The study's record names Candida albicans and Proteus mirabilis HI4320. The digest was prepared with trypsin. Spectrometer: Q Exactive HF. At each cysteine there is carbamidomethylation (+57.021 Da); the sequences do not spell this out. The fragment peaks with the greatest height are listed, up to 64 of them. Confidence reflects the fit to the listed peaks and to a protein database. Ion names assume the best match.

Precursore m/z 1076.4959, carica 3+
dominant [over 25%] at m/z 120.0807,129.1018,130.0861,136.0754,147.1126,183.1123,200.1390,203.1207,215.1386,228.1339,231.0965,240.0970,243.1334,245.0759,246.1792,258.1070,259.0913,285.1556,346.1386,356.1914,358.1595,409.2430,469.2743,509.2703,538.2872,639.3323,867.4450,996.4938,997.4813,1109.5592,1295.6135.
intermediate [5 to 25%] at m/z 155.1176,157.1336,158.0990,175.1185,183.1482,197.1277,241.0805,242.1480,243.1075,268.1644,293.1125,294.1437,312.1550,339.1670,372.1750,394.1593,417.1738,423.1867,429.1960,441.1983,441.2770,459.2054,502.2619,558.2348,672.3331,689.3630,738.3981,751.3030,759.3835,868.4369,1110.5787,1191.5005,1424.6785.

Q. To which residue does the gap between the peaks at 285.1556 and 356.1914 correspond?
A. The two peaks differ by 71.0358; this matches alanine (A), residue mass 71.0371.

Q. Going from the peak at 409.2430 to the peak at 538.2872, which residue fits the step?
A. That is a gap of 129.0442, so it matches glutamate (E) (residue mass 129.0426).

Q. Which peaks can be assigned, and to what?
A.
129.1018 → y1-H2O
130.0861 → y1-NH3
136.0754 → Imm-Y
147.1126 → y1
200.1390 → a2
215.1386 → int EL-CO
228.1339 → b2
231.0965 → int TE
240.0970 → int QE-H2O
241.0805 → int EE-H2O
242.1480 → int IGA
243.1075 → int NQ
243.1334 → int EL
245.0759 → int ED
246.1792 → y2
258.1070 → int QE
259.0913 → int EE
285.1556 → b3
293.1125 → int YE
339.1670 → b4-NH3
356.1914 → b4
358.1595 → int LED
372.1750 → int ELE
394.1593 → int TEY
409.2430 → y3
429.1960 → int LEDA
441.2770 → a5
459.2054 → int EEVT
469.2743 → b5
509.2703 → b6-NH3
538.2872 → y4
639.3323 → y5
672.3331 → b7-NH3
689.3630 → b7
738.3981 → y6
867.4450 → y7
996.4938 → y8
1109.5592 → y9
1191.5005 → b11
1295.6135 → y11
1424.6785 → y12

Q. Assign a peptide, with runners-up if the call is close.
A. NIGALGYEEDENQQELEDALEEVTEYVK, 99%